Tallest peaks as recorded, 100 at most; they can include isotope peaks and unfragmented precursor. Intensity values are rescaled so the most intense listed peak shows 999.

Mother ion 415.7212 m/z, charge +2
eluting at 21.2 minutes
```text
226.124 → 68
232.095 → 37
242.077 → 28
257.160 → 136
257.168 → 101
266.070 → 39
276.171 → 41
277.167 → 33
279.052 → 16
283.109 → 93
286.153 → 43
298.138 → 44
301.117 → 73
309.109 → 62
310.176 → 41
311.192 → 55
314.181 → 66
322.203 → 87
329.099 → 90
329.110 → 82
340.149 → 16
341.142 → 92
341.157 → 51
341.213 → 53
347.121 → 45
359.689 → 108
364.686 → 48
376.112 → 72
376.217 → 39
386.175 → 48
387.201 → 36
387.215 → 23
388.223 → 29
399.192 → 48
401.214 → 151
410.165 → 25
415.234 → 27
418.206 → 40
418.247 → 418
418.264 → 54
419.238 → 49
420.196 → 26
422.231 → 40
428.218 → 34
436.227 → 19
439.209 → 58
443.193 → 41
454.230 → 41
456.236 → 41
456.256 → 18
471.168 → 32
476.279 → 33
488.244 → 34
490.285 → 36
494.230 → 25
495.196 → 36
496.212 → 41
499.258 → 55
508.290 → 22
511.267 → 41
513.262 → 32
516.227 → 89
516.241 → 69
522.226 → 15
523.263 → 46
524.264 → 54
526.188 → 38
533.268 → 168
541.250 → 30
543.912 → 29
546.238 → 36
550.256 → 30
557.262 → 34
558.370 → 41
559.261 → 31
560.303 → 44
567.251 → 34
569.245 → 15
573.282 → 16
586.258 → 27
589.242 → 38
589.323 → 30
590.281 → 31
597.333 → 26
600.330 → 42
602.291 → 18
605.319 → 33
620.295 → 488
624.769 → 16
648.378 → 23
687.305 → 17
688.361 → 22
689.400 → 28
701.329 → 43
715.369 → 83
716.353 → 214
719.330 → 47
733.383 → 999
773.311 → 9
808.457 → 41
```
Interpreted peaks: 733.383 y7 | 620.295 y6 | 418.247 y4 | 716.353 y7-NH3 | 533.268 y5 | 401.214 y4-NH3 | 257.160 y2-NH3 | 715.369 y7-H2O | 516.241 y5-NH3 | 347.121 int SDGS | 557.262 b6 | 602.291 y6-H2O
Call: PLSDGSVR
Estimated probability: 99%
Molecular formula: C34H59N11O13; Matched intensity: 43%; Cleavages seen: 5 of 7; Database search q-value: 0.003; Specificity: one end was not made by the enzyme

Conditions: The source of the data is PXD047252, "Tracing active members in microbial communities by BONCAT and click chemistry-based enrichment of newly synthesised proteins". The study covers Saccharomyces cerevisiae and Escherichia coli str. K-12 substr. W3110. The sample: extract: newly synthesised protein eluate (amino acid-blocked streptavidin beads). Proteolytic enzyme: trypsin. Instrument: Bruker Daltonics timsTOF series.